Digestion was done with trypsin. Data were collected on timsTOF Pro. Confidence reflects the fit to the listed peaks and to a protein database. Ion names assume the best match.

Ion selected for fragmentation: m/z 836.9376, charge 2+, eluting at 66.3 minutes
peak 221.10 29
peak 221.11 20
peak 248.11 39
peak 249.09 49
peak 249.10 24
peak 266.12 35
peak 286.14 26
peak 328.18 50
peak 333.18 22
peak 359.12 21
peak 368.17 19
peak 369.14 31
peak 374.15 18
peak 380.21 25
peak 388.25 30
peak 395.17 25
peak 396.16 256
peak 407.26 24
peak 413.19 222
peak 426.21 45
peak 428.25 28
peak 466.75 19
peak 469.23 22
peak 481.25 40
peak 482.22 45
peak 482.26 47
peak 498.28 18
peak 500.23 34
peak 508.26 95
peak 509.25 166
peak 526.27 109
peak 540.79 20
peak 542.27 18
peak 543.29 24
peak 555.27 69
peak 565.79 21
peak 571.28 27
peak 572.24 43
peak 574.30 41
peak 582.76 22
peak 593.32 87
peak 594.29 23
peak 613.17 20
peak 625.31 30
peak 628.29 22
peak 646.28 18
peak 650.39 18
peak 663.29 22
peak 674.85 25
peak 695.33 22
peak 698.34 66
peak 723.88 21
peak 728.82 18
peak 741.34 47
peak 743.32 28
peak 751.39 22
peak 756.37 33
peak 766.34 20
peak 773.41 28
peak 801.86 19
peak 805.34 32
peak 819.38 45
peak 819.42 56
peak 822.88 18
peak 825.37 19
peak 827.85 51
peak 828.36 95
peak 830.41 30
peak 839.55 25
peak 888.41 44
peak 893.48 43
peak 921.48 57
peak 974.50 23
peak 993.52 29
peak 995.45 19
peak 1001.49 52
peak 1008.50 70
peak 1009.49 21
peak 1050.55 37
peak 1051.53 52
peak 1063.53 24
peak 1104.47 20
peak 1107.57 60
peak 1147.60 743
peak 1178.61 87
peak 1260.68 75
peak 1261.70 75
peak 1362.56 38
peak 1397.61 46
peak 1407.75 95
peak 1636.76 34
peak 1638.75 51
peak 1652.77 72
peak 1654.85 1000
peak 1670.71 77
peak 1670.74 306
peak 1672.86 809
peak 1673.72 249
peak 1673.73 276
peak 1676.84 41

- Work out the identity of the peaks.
  y(3) (407.26) | y(5) (593.32) | y(9) (993.52) | y(10) (1050.55) | y(11) (1147.60) | y(11) 2+ (574.30) | y(12) (1260.68) | y(13) (1407.75) | b(2) (266.12) | b(3) (413.19) | b(4) (526.27) | b(7) (751.39) | b(10) 2+ (540.79) | y(11)-NH3 2+ (565.79) | b(2)-H2O (248.11) | b(2)-NH3 (249.10) | b(3)-NH3 (396.16) | b(4)-H2O (508.26) | b(4)-NH3 (509.25) | b(10)-NH3 (1063.53) | b(13)-H2O 2+ (698.34) | a(4) (498.28) | precursor (1672.86) | internal LDG (286.14) | internal PGATLD (555.27)

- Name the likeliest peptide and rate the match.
  QHFLPGATLDGEFIK, 99%

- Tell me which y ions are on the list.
  y3, y5, y9, y10, y11, y12 and y13.

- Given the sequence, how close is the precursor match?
  The computed m/z is 836.9383; the error is therefore -0.8 ppm.

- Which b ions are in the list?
  b2, b3, b4, b7 and b10.